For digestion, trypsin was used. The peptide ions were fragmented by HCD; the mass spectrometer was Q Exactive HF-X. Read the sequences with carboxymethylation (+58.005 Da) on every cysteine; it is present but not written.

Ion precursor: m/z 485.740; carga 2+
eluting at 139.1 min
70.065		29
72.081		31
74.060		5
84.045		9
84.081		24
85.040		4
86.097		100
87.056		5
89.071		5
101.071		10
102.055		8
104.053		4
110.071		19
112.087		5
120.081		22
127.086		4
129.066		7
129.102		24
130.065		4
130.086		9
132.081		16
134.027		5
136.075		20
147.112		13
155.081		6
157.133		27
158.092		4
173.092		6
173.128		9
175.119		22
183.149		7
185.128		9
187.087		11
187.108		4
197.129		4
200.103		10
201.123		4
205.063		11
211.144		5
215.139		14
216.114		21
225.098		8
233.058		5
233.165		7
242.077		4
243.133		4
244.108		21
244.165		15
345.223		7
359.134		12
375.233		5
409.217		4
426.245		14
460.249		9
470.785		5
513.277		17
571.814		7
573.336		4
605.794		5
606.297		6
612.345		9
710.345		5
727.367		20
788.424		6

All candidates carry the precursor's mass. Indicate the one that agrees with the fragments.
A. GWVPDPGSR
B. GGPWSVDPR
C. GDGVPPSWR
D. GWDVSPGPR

The answer is D. b and y ions matched: 3 for A, 1 for B, 1 for C and 7 for D.

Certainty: very high
What each peak is: [(175.12, "y1"), (426.25, "y4"), (513.28, "y5"), (612.35, "y6"), (727.37, "y7"), (244.11, "b2"), (359.13, "b3"), (158.09, "y1-NH3"), (409.22, "y4-NH3"), (710.35, "y7-NH3"), (216.11, "a2"), (70.07, "Imm-P"), (72.08, "Imm-V"), (112.09, "Imm-R-NH3")]